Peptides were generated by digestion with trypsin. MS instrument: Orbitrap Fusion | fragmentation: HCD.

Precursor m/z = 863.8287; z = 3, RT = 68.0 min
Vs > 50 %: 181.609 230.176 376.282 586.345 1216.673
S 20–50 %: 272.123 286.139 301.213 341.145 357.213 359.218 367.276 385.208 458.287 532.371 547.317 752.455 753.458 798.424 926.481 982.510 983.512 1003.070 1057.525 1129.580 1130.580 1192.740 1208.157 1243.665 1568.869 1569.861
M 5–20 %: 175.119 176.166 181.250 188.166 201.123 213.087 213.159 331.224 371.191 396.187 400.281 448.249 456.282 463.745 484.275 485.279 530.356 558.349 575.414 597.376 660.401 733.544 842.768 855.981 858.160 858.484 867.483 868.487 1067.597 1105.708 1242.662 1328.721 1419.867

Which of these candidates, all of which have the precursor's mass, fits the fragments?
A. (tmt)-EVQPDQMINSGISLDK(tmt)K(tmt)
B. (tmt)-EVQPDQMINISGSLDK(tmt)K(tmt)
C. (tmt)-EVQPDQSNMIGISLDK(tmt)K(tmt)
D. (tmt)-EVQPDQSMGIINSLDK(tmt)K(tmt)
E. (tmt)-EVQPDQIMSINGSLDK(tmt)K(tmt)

Candidate B.

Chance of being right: 99%
Assigned peaks: 376.282 (y1); 733.544 (y2); 367.276 (y2(2+)); 1105.708 (y6); 1192.740 (y7); 1419.867 (y9); 359.218 (b1); 458.287 (b2); 586.345 (b3); 798.424 (b5); 926.481 (b6); 1057.525 (b7); 331.224 (a1); 558.349 (a3); 858.160 (precursor-NH3(3+))